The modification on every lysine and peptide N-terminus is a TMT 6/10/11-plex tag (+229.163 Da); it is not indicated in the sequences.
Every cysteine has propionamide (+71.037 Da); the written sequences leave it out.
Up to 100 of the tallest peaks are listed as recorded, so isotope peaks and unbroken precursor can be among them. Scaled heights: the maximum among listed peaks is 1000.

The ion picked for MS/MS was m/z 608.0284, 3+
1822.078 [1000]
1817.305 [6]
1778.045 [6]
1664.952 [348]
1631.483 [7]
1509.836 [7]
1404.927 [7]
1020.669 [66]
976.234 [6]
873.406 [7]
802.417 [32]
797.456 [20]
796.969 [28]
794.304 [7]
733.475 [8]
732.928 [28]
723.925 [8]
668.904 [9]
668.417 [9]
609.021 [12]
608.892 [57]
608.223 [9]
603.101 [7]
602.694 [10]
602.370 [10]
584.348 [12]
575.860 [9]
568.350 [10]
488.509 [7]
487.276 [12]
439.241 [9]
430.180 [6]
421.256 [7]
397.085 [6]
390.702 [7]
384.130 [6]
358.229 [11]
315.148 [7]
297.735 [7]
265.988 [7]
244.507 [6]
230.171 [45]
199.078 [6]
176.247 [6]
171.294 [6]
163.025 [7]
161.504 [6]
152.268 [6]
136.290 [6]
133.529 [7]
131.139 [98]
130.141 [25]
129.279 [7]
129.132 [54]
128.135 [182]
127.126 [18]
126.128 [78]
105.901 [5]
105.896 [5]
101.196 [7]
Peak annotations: y4 (1020.67) | y5^2 (568.35) | y8^2 (732.93) | b1 (358.23) | b2 (487.28) | b5 (802.42) | y8-H2O^2 (723.93) | prec (1822.08) | tag ion (230.17) | reporter ion (126.13) | reporter ion (127.13) | reporter ion (128.14) | reporter ion (129.13) | reporter ion (130.14) | reporter ion (131.14)
Likeliest peptide: QETVDCLKK
Estimated probability: 0.90
PTMs: only the fixed ones; Elemental formula: C71[13C]12H143N16[15N]3O23S; Monoisotopic mass: 1821.0639 Da; Error: -0.3 ppm; Intensity explained: 69%; Backbone bonds with an ion: 4 of 8; Residues the ladder does not order: T3-V4, C6-K9

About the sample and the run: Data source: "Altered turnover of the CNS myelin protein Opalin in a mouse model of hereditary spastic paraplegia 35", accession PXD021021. Material from Mus musculus was analysed. The enzyme used for digestion was trypsin. The experiment used LTQ Orbitrap Velos as its mass spectrometer. These are deconvoluted peaks, so an ion of higher charge, the precursor included, can appear at its 1+ m/z.